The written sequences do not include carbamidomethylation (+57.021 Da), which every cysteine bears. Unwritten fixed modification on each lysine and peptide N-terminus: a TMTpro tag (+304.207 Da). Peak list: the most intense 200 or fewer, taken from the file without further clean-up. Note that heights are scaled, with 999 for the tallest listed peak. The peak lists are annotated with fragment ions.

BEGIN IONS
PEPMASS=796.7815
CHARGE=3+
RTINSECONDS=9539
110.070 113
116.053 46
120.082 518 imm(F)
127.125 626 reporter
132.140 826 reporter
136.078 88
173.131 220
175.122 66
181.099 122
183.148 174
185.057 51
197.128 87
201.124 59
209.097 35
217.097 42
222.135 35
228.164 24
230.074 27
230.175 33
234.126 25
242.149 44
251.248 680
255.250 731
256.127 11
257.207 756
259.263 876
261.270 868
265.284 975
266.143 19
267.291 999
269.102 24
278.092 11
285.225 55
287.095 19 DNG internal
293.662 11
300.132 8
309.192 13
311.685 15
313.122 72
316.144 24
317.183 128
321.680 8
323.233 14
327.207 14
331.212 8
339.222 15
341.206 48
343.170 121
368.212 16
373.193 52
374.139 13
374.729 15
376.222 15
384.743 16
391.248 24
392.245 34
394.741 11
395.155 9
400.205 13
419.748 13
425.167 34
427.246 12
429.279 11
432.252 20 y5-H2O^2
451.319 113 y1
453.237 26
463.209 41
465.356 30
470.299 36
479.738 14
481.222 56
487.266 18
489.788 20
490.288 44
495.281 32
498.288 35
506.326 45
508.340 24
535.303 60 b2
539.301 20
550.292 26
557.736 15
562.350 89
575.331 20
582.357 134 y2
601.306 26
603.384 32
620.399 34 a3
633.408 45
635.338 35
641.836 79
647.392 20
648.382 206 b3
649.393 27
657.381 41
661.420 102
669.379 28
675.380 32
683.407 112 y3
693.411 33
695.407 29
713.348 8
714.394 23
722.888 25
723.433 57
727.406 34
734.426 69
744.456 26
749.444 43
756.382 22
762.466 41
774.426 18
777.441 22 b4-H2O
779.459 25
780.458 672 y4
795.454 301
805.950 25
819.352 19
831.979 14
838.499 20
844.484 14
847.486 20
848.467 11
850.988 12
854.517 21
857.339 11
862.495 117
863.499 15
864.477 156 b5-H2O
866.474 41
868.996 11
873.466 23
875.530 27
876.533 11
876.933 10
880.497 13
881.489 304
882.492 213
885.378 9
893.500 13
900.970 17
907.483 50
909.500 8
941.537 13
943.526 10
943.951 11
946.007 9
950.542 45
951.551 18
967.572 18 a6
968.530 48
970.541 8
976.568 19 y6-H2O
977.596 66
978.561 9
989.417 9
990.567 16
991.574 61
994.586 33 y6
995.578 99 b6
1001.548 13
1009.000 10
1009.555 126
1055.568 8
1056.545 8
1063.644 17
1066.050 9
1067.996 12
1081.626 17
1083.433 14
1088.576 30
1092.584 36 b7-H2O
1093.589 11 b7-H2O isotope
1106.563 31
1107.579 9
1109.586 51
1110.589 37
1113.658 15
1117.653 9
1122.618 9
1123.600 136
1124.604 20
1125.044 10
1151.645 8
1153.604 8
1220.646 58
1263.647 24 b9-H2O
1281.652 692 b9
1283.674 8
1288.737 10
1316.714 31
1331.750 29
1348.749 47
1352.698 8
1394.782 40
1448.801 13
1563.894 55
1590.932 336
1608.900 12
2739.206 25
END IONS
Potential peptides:
  TELFSIDNGLLTPTMK (99%)
Chemical formula: C95[13C]14H180N20[15N]4O32S | Mass error: -1.7 ppm | Matched intensity: 26% | Backbone bonds with an ion: 9 of 15 | Measured neutral mass: 2387.323 Da

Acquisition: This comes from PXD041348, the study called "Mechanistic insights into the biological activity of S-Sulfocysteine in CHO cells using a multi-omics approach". Sample origin: Cricetulus griseus. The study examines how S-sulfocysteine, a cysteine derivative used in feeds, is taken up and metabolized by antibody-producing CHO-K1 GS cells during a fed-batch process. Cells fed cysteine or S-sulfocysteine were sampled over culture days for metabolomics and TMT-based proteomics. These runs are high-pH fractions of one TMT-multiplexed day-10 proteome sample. Recorded for this sample: run type: fraction series; strain: CHO-K1 GS; material: cells; extract: tryptic peptides, high pH reversed-phase fraction; fraction: fraction 4. Proteins were digested with trypsin. The instrument in this experiment was timsTOF Pro.